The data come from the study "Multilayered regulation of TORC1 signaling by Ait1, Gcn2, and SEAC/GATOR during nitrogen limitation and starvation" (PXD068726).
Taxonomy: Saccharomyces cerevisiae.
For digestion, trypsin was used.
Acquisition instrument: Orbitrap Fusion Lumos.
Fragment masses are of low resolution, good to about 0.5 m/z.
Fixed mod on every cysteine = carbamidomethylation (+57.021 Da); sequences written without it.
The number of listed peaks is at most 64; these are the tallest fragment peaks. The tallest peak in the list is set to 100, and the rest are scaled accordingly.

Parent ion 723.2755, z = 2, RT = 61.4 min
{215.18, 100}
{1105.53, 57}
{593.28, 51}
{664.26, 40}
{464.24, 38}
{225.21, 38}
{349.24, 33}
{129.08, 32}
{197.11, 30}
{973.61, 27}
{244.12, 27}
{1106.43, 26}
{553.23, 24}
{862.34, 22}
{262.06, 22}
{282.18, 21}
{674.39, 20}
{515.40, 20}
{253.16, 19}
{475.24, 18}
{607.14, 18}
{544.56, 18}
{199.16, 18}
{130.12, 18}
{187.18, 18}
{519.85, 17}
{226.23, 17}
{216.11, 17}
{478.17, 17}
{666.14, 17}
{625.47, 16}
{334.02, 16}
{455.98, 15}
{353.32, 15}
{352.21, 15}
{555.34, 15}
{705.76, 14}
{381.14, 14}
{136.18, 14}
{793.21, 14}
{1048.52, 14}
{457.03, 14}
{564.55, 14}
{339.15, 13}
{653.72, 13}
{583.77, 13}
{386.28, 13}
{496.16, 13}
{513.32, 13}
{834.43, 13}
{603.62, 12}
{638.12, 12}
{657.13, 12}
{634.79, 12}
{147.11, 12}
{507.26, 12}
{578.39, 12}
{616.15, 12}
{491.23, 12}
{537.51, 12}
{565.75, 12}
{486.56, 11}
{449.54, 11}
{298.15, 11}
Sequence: EIGGES[Phospho]EAEDSDK
How sure: 99%
Modified residues: phosphorylation on S6
Molecular formula: C53H85N14O31P
Precursor error: +8.4 ppm
Bond coverage: 7 of 12
Protein match: Vacuolar protein sorting-associated protein VTA1 (VTA1, Q06263)
Protein's organism: Saccharomyces cerevisiae
Fragment annotation: 129.08 y1-18, 147.11 y1, 215.18 a2, 225.21 b2-18, 244.12 y2-18, 262.06 y2, 282.18 b3-18, 339.15 b4-18, 349.24 y3, 464.24 y4, 555.34 b6-98, 593.28 y5, 664.26 y6, 674.39 precursor-98^2, 793.21 y7, 862.34 y8-98, 1048.52 y10-98, 1105.53 y11-98, 1106.43 y11-98 M+1